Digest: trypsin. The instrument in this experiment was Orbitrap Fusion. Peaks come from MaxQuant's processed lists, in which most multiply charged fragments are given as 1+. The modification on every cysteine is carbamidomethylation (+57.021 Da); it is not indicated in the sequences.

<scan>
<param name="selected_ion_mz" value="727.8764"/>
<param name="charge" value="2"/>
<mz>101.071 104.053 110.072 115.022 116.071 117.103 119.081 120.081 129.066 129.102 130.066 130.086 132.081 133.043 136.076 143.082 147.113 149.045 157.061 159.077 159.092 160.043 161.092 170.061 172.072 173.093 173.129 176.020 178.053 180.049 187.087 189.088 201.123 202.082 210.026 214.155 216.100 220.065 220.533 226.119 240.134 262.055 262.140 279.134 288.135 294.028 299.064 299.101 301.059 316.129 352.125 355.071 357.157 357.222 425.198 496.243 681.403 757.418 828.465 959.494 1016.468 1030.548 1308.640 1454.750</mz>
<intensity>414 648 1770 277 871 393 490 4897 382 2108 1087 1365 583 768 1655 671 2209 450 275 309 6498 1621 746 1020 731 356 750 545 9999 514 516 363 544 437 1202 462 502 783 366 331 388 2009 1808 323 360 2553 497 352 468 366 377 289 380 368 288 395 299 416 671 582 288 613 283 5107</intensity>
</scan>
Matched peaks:
y1 +K: 147.113
y2 +D: 262.140
y3 +Y: 425.198
y4 +A: 496.243
b2 +TV: 201.123
b3 +R: 357.222
b6 +PLN: 681.403
b7 +F: 828.465
b9 +MA: 1030.548
b11 +YD: 1308.640
y1-H2O: 129.102
y1-NH3: 130.086
a2: 173.129
prec: 1454.750
M immonium: 104.053
F immonium: 120.081
Y immonium: 136.076
Call: TVRPLNFMAYDK 99%
Cleavages seen: 8 of 11